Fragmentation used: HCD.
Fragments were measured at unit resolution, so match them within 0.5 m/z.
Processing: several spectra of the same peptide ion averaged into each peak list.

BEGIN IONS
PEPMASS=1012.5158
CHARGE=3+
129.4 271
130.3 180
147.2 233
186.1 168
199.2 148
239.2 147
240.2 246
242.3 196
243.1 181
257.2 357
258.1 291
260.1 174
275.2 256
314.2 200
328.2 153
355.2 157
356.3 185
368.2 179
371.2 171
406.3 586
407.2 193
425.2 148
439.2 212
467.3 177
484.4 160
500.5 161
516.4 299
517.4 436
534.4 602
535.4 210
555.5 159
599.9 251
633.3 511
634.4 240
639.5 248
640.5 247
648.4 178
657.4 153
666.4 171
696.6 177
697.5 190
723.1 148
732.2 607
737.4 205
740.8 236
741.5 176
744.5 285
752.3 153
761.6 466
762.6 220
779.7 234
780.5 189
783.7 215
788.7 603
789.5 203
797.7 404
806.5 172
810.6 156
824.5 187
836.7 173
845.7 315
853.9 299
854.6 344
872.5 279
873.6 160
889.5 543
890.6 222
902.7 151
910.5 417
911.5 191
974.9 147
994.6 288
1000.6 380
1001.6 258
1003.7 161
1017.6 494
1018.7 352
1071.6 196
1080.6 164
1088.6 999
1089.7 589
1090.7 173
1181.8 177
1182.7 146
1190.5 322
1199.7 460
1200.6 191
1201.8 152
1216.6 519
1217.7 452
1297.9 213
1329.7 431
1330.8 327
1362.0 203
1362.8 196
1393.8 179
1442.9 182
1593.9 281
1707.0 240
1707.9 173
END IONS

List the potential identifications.
ANQGASQPRPEQESILLQAQQQVQMQK [firm]

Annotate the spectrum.
1088.6 (y9); 534.4 (y4); 1089.7 (y9 13C); 406.3 (y3); 889.5 (y7); 1216.6 (y10); 633.3 (y5); 1017.6 (y8); 761.6 (y6 or y19+++); 1199.7 (y10-NH3); 1217.7 (y10 13C); 1329.7 (y11); 910.5 (b9); 797.7 (b15++); 1000.6 (y8-NH3); 257.2 (y2-H2O); 1018.7 (y8 13C); 1330.8 (y11 13C); 1190.5 (y20++); 853.9 (b16++); 516.4 (y4-H2O); 1593.9 (b15); 872.5 (y7-NH3); 1001.6 (y8-NH3 13C); 275.2 (y2); 1707.0 (b16); 634.4 (y5 13C); 740.8 (b14++); 147.2 (y1); 890.6 (y7 13C); 1297.9 (y22++); 535.4 (y4 13C); 737.4 (b8-NH3); 1362.0 (y24++); 314.2 (b3); 407.2 (y3 13C); 1200.6 (y10-NH3 13C); 911.5 (b9 13C); 697.5 (b13++); 1442.9 (y12); 1393.8 (b13); 836.7 (y21+++); 1707.9 (b16 13C); 371.2 (b4); 186.1 (b2); 873.6 (y7-NH3 13C); 657.4 (b7); 425.2 (b5-NH3); 974.9 (b18++)

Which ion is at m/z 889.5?
The annotation at m/z 889.5 is y7, which stands for the last 7 residues (QQVQMQK), charge 1+.

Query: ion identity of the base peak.
m/z 1088.6 represents y9, namely the last 9 residues (AQQQVQMQK), charge 1+.